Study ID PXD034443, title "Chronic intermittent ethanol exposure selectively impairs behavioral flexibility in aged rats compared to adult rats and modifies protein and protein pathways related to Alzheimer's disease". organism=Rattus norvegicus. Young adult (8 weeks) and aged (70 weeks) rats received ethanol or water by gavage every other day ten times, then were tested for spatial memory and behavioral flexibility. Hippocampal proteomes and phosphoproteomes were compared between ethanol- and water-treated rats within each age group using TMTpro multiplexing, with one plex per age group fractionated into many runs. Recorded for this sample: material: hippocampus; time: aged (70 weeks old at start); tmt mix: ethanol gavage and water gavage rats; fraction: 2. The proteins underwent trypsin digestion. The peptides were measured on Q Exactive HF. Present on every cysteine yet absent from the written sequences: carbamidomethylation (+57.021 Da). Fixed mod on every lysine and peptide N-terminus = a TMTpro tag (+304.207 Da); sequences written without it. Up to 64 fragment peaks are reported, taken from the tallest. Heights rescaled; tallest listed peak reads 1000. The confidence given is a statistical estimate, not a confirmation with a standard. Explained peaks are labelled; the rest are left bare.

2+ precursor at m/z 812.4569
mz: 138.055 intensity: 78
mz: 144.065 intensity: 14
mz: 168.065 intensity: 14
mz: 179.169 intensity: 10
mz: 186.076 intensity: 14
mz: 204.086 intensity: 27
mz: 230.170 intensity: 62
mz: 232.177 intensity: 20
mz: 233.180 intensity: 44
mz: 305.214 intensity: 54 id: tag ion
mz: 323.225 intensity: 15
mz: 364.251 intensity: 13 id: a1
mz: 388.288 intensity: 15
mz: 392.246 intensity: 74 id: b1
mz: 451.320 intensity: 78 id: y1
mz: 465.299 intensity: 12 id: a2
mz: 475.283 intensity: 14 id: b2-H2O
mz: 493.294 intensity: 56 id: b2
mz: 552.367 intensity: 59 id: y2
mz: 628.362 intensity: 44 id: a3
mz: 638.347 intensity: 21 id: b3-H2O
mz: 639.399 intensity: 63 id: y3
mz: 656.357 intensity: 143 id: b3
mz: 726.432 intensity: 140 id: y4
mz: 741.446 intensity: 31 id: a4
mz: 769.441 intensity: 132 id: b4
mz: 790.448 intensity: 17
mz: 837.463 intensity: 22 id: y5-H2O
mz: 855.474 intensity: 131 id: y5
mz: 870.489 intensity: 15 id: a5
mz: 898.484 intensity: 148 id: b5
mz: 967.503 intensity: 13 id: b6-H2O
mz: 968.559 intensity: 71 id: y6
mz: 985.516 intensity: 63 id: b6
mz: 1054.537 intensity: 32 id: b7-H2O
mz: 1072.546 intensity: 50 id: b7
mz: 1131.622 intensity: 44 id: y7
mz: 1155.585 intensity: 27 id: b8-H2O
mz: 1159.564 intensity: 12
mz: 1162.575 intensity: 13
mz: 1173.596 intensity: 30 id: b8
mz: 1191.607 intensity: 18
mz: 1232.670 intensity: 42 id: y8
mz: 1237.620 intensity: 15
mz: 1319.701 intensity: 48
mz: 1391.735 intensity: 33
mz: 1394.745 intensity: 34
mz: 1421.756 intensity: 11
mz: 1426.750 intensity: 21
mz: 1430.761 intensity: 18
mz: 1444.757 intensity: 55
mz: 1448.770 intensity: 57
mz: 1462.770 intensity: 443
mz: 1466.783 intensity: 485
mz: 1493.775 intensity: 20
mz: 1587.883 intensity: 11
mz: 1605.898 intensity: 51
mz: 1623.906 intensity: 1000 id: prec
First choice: STYIESSTK [secure]
Elemental formula: C59[13C]14H120N12[15N]4O24; Theoretical neutral mass: 1622.9012 Da; Share of listed intensity explained: 61%; Backbone bonds with an ion: 8 of 8; Taxon: Rattus norvegicus; Observed mass: 1622.899 Da; Residues whose order the peaks leave open: none